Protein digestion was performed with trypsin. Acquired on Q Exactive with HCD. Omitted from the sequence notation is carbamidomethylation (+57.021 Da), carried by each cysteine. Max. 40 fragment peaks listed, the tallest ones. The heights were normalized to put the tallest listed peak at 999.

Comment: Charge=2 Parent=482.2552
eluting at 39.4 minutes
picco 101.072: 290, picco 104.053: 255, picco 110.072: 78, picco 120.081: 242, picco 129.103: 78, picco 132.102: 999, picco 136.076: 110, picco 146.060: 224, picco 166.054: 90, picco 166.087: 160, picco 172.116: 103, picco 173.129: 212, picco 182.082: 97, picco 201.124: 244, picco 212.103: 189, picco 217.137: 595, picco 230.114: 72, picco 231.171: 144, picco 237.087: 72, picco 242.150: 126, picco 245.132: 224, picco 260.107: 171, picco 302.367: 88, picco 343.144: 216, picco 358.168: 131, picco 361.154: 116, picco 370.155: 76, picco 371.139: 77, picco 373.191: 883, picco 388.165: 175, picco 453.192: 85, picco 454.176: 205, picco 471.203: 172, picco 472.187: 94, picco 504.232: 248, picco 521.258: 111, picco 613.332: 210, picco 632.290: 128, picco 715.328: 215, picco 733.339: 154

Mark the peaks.
132.102 is y1, 373.191 is b3, 217.137 is a2, 101.072 is immonium Q, 104.053 is immonium M, 504.232 is b4, 201.124 is int(TV), 245.132 is b2, 343.144 is int(MQT-H2O), 715.328 is b6-H2O, 173.129 is int(TV-CO), 212.103 is int(QT-H2O), 388.165 is int(QMQ), 260.107 is int(QM), 733.339 is b6, 231.171 is y2, 632.290 is b5, 242.150 is int(IQ), 361.154 is int(MQT), 230.114 is int(QT)

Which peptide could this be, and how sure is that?
1. MIQMQTVL, confident, 99%

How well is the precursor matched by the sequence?
The computed m/z is 482.2537; the error is therefore +3.0 ppm.